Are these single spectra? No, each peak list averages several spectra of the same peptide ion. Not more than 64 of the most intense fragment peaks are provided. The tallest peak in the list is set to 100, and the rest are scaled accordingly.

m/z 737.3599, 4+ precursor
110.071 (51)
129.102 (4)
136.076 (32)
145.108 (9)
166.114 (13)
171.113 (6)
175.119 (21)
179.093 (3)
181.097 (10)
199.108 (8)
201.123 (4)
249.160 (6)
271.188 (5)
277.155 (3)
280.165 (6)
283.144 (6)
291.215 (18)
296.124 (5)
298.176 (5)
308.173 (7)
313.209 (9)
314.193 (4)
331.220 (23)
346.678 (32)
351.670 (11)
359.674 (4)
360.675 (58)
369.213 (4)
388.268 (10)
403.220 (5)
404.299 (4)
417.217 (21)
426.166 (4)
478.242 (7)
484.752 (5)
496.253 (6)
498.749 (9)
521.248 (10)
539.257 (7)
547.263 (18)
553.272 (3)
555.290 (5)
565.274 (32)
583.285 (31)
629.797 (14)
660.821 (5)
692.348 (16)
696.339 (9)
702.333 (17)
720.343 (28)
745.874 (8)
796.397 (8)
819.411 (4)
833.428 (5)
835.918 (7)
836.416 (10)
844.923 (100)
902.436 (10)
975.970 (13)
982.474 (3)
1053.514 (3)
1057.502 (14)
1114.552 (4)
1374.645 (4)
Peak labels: immonium H 110.071; immonium Y 136.076; cleaved tag 145.108; y2^2 166.114; internal-VA 171.113; y1 175.119; internal-PT-H2O 181.097; internal-PT 199.108; internal-TV 201.123; internal-IY-CO 249.160; internal-IY 277.155; internal-PTV-H2O 280.165; internal-PTV 298.176; b1 308.173; y2-H2O 313.209; y2-NH3 314.193; y2 331.220; b5-H2O^2 351.670; b5^2 360.675; internal-PTVA 369.213; b6^2 417.217; internal-YFD 426.166; b3-H2O 478.242; b3 496.253; b7^2 498.749; internal-IYFD 539.257; a4 555.290; b4-H2O 565.274; b4 583.285; b9^2 629.797; y10^2 660.821; a5 692.348; y11^2 696.339; b5-H2O 702.333; b5 720.343; y12^2 745.874; y13^2 796.397; y6-NH3 819.411; b6 833.428; y14-H2O^2 835.918; y14-H2O^2 M+1 836.416; y14^2 844.923; y15^2 902.436; y16^2 975.970; y7-NH3 982.474; y8-NH3 1053.514; y17^2 1057.502; y11-NH3 1374.645
Sequence: (itraq4)-YSTSHIYFDPTVASYAYYNLDRR
Conf.: very high
Other contenders: -
Calculated mass: 2945.4106 Da
Bonds covered: 14 of 22
Stretches of unproven order: S2-T3, S14-D21

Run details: Taxon: Plasmodium falciparum. Fragmented by HCD.